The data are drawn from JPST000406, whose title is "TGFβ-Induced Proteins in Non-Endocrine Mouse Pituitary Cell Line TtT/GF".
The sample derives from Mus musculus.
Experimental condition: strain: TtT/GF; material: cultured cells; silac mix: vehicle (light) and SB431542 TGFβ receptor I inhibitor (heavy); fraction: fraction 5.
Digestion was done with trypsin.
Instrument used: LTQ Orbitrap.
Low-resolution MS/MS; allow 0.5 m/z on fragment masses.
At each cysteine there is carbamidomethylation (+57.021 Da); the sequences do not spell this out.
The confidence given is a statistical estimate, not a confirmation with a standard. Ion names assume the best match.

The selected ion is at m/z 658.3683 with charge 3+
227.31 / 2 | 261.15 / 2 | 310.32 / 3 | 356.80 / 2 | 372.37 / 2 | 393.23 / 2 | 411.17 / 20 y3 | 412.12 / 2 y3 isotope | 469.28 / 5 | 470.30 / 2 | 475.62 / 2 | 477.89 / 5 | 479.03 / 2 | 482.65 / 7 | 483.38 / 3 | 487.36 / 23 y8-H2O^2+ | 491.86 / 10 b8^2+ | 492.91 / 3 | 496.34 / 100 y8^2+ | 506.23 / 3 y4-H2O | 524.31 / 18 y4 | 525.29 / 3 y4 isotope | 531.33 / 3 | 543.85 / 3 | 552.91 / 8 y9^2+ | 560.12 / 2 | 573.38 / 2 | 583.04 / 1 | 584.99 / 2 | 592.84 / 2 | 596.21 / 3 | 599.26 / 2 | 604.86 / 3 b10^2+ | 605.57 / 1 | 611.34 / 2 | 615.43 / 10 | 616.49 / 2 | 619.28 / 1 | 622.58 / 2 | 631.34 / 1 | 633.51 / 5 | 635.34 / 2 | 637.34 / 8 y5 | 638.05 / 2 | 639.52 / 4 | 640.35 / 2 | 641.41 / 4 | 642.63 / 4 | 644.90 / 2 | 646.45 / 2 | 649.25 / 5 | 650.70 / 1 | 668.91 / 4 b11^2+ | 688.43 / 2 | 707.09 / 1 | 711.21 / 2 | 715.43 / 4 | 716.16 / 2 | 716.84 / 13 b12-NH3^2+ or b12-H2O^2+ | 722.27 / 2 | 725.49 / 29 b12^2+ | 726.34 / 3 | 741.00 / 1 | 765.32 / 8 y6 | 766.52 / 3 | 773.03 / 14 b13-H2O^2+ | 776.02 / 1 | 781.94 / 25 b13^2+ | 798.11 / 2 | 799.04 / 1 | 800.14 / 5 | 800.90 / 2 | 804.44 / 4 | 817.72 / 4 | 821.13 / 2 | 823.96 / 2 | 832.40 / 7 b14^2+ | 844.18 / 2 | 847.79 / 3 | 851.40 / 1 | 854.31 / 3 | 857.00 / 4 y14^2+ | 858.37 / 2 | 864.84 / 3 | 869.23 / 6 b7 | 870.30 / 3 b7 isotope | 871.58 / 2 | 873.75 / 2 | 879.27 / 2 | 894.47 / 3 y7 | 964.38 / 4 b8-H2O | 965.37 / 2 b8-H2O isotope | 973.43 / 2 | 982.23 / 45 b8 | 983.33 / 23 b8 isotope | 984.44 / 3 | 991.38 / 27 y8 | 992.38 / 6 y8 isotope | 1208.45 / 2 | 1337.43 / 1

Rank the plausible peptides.
FLLHQETLPEQLLTER(+6), confident, 99%

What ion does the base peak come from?
It is y8^2+ at m/z 496.34: the last 8 residues (PEQLLTER), charge 2+.